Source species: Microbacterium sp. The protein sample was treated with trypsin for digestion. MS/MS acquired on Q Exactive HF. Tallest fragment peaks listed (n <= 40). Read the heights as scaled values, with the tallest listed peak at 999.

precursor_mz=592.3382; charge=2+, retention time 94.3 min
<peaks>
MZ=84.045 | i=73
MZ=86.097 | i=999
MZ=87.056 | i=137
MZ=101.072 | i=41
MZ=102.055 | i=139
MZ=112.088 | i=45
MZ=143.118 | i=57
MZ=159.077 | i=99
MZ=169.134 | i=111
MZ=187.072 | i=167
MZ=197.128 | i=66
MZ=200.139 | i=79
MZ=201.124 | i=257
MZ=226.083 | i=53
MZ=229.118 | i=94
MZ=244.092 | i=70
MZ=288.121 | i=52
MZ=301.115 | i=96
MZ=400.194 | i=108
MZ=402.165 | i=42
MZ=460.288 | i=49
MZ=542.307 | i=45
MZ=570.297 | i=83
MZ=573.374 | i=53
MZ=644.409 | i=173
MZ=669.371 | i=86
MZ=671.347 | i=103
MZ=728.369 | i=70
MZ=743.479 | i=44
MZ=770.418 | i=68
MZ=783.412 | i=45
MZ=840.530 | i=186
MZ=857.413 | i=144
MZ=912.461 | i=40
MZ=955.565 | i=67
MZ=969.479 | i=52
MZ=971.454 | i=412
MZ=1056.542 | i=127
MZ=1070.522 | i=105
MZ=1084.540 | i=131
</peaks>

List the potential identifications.
DLDPVAILTAR
Assignment confidence: high

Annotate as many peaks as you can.
y4 (460.288), y5 (573.374), y6 (644.409), y7 (743.479), y8 (840.530), y9 (955.565), b2 (229.118), a2 (201.124), imm L/I (86.097), imm R-NH3 (112.088)

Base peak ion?
Ion: imm L/I. m/z: 86.097. Corresponds to the immonium ion of leucine or isoleucine.

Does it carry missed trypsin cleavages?
Missed sites: 0.